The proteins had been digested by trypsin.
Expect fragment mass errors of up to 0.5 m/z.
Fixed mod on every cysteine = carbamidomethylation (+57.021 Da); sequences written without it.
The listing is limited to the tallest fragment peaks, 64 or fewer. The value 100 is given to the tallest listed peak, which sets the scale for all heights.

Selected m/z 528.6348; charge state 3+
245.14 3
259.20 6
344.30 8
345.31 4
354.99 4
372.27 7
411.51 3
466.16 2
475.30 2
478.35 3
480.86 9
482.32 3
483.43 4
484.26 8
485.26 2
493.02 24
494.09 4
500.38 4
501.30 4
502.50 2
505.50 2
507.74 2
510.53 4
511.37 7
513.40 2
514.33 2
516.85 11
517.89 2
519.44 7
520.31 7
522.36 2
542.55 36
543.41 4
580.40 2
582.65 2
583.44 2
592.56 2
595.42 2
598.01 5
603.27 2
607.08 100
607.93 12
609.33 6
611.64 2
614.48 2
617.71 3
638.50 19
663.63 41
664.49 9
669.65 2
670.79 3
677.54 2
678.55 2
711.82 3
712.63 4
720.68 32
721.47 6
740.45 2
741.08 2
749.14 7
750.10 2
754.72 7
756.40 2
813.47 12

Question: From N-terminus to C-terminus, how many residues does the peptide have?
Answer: 14 amino acid residues.

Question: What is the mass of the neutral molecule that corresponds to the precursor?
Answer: First m/z − 1.00728, then × 3: 1582.883 Da.

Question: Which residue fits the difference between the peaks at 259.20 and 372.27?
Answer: The spacing of 113.07 matches leucine or isoleucine (L/I), whose residue mass is 113.08.

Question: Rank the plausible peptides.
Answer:
- SGNIEVYLLLHGLR	very strong, 99%

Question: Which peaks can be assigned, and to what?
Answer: 259.20 (b3), 372.27 (b4), 411.51 (y7^2), 480.86 (y12^3), 482.32 (y4), 493.02 (y8^2), 501.30 (b5), 542.55 (y9^2), 607.08 (y10^2), 663.63 (y11^2), 720.68 (y12^2), 749.14 (y13^2)

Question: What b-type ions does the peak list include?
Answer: b3, b4 and b5.

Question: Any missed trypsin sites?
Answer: No.

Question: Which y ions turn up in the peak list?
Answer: y4, y7, y8, y9, y10, y11, y12 and y13.

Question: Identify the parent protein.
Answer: NADPH oxidase 5 (A0A8W8NU14), residues 104 to 117 (not unique: other genes encoding it, 2).